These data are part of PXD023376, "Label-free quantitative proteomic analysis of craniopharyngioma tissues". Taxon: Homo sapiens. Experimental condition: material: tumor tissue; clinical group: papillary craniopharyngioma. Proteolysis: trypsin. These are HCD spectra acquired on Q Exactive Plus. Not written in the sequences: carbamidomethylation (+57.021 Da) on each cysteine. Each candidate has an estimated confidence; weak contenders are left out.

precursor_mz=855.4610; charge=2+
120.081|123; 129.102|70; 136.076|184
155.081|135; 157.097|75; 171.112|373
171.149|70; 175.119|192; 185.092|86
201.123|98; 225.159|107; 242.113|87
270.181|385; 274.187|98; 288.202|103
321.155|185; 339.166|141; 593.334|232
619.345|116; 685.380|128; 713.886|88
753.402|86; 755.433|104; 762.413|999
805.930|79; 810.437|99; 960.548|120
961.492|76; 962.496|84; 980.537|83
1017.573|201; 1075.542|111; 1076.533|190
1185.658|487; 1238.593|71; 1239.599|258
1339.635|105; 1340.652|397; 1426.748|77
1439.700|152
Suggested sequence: VSPGPSPAGPVFLTEVR
Confidence: near certain, 99%
Other possibilities: none in contention
Modified residues: none; Theoretical neutral mass: 1708.9148 Da; Error: -4.3 ppm; Bond coverage: 9 of 16; Species: Homo sapiens; Observed mass: 1708.907 Da; Stretches of unproven order: P5-S6, P7-A8, P10-E15
Peak identities: [(120.08, "Imm-F"), (155.08, "int PG"), (157.10, "int SP-CO"), (175.12, "y1+"), (185.09, "int SP"), (242.11, "int SPG"), (274.19, "y2+"), (339.17, "int SPGP"), (593.33, "y11++"), (685.38, "y13++"), (713.89, "y14++"), (753.40, "y15-H2O++"), (762.41, "y15++"), (805.93, "y16++"), (960.55, "y8+"), (1017.57, "y9+"), (1185.66, "y11+")]